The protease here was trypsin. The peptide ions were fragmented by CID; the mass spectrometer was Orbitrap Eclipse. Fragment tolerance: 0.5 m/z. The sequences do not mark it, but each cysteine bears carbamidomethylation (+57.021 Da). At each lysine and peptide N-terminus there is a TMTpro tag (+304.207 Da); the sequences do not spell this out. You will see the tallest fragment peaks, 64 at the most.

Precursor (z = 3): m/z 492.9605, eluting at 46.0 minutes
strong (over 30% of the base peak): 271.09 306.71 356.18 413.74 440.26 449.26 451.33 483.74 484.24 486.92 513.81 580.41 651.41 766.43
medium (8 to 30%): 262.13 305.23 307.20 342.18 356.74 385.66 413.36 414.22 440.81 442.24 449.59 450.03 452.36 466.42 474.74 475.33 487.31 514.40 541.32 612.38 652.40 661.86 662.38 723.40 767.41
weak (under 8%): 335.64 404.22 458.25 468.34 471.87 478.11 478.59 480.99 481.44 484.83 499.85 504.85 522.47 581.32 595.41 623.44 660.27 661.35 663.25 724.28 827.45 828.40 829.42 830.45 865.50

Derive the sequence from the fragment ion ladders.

In neutral form, the 3+ precursor at m/z 492.9605 has a mass of 1475.860 Da.

Start at 19.018 (water plus a proton) and follow the y series from the C-terminus:
y1 451.33: +432.31 = K(+304.21)
y2 580.41: +129.08 = E
y3 651.41: +71.00 = A
y4 766.43: +115.02 = D
y5 865.50: +99.07 = V
Delta (MH+ - last y): 611.37 = tentatively C(+57.02) + F, or C(+57.02) + M(+15.99), after taking off the terminal +304.21, order unknown

Series: b; read from: N-terminus; start: a proton (1.007):
b1 404.22: +403.21 = V with the terminal +304.21
b2 541.32: +137.10 = H
b3 612.38: +71.06 = A

Peptide: VHAVDAEK | calculated mass: 1475.859 Da.

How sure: very high, 99%
Peaks accounted for:
ion	m/z
b2++	271.09
b3++	306.71
b4++	356.18
b1	404.22
b5++	413.74
b6++	449.26
y1	451.33
y1 iso1	452.36
precursor-H2O+++	486.92
b7++	513.81
b2	541.32
y2	580.41
y2 iso1	581.32
b3	612.38
y3	651.41
y3 iso1	652.40
y4	766.43
y4 iso1	767.41
y5	865.50